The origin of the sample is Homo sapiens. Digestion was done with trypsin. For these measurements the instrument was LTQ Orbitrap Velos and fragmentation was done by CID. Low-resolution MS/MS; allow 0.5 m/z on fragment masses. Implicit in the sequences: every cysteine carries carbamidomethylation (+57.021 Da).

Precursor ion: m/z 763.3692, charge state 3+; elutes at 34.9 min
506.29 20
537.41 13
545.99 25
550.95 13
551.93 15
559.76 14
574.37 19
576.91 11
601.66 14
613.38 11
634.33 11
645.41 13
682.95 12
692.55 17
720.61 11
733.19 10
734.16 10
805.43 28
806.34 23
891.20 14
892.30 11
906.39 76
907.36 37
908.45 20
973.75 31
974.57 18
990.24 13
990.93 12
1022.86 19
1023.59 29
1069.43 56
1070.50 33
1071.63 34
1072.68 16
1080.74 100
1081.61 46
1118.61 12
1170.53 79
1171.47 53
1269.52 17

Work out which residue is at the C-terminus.
K (lysine).

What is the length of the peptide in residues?
A total of 19 residues.

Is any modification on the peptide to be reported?
No, nothing to report.

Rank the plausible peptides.
KDVYKAGEQVTYTCATYYK
ID confidence: 0.99

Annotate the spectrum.
b4 at 506.29, b10-H2O++ at 550.95, b10++ at 559.76, y4 at 574.37, y9-H2O++ at 576.91, b5 at 634.33, y5 at 645.41, y6 at 805.43, y7 at 906.39, y7 13C at 907.36, y16++ at 973.75, b17++ at 990.24, y17++ at 1022.86, y8 at 1069.43, y8 13C at 1070.50, b18++ at 1071.63, y18++ at 1080.74, b10 at 1118.61, y9 at 1170.53, y9 13C at 1171.47, y10 at 1269.52

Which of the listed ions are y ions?
y4, y5, y6, y7, y8, y9, y10, y16, y17 and y18.

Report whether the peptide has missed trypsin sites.
The chain stayed uncut after K1 and K5, which makes 2.